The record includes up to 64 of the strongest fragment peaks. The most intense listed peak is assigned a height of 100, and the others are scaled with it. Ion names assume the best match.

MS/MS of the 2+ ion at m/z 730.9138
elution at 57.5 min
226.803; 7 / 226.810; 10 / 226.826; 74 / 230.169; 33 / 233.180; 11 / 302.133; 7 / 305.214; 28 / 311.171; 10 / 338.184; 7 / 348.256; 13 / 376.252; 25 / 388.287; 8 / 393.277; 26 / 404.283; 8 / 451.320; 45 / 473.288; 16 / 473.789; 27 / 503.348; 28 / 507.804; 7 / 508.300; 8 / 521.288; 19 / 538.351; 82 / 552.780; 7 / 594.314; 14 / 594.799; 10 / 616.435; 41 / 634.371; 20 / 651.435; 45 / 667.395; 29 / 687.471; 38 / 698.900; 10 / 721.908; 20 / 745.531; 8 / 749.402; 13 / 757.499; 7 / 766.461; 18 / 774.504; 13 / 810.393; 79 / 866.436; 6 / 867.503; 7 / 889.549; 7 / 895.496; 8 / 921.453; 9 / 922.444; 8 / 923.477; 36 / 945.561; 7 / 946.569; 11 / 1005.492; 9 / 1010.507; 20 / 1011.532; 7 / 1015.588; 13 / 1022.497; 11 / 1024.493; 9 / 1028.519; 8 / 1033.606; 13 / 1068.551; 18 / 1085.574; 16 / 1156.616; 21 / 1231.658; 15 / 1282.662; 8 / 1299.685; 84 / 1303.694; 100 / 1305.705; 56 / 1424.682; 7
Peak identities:
- 451.320: y1
- 538.351: y2
- 651.435: y3
- 766.461: y4
- 867.503: y5
- 1085.574: y6
- 376.252: b1
- 594.314: b2
- 810.393: b4
- 923.477: b5
- 1010.507: b6
- 1068.551: y6-NH3
- 348.256: a1
- 721.908: p-H2O^2+
- 305.214: cleaved tag
Putative IDs:
1) (+304.21)-AW(+31.99)TDISK(+304.21) (90%)
Formula: C53[13C]14H107N11[15N]4O20
Bond coverage: 6 of 6
Protein: Small ribosomal subunit protein bS1 (rpsA, Q6MP05)
Position in protein: 128-134
Species: Bdellovibrio bacteriovorus
Measured neutral mass: 1459.813 Da

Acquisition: Enzyme: trypsin. The data come from Orbitrap Fusion Lumos.